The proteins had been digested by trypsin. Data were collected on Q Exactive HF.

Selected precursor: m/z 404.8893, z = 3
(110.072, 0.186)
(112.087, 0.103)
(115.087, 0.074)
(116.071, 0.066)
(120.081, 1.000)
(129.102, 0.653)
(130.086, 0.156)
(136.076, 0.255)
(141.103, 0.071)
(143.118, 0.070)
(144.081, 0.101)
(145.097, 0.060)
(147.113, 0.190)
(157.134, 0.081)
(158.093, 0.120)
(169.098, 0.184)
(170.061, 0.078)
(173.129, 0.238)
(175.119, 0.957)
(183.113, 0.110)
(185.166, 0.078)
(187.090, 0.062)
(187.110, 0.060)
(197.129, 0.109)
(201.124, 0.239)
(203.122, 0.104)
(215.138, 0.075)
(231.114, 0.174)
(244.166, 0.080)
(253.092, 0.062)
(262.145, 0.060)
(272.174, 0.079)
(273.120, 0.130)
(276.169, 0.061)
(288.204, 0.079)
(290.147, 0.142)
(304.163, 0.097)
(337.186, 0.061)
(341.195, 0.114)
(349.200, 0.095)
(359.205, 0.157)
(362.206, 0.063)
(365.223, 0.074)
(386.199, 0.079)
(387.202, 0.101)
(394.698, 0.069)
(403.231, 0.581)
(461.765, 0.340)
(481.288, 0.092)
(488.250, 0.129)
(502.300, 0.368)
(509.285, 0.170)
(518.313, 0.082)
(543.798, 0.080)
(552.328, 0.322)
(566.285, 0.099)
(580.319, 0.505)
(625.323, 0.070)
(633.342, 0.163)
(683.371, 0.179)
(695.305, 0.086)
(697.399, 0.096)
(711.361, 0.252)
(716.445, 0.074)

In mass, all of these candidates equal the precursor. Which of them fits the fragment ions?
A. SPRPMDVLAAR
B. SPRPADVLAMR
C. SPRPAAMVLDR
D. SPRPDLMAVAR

SPRPAAMVLDR, candidate C. Matched b and y fragment ions: 2 for A, 3 for B, 9 for C and 2 for D.

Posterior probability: 0.99
Peak assignments:
  175.119 y(1)+
  290.147 y(2)+
  403.231 y(3)+
  502.300 y(4)+
  633.342 y(5)+
  341.195 b(3)+
  509.285 b(5)+
  580.319 b(6)+
  711.361 b(7)+
  158.093 y(1)-NH3+
  273.120 y(2)-NH3+
  481.288 a(5)+
  552.328 a(6)+
  683.371 a(7)+
  112.087 Imm-R-NH3